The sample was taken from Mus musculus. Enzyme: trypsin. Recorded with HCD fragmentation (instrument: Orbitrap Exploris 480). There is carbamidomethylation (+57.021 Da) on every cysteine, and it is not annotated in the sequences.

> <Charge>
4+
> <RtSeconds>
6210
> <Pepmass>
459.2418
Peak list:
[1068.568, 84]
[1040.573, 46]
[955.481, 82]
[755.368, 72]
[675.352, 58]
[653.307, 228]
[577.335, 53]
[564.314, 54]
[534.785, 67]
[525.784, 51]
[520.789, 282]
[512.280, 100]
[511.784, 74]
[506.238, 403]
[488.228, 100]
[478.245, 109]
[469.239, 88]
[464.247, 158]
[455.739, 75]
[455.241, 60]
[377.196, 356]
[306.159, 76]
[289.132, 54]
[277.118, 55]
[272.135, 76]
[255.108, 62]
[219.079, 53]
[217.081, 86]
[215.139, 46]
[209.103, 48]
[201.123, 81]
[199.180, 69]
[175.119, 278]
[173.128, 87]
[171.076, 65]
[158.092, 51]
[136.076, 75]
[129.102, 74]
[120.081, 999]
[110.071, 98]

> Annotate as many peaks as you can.
y1 +R 175.119, y2 +M 306.159, y3 +A 377.196, y4 +E 506.238, y5 +F 653.307, b2 +DR 272.135, b6 755.368, b8 +SL 955.481, b8++ 478.245, b9 +L 1068.568, b9++ 534.785, y1-NH3 158.092, y2-NH3 289.132, y4-H2O 488.228, b2-NH3 255.108, b8-H2O++ 469.239, b9-H2O++ 525.784, a9 1040.573, int. SL-CO 173.128, int. SL 201.123, int. ES 217.081, int. FE 277.118, Imm-F 120.081

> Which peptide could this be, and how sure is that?
DRPKEESLLLFEAMR
Match probability: 99%

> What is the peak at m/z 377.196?
The m/z 377.196 peak is y3, meaning the last 3 residues (AMR), charge 1+.

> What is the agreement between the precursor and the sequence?
Theoretical m/z = 459.2436, thus error = -4.0 ppm.

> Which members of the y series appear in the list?
y1, y2, y3, y4 and y5.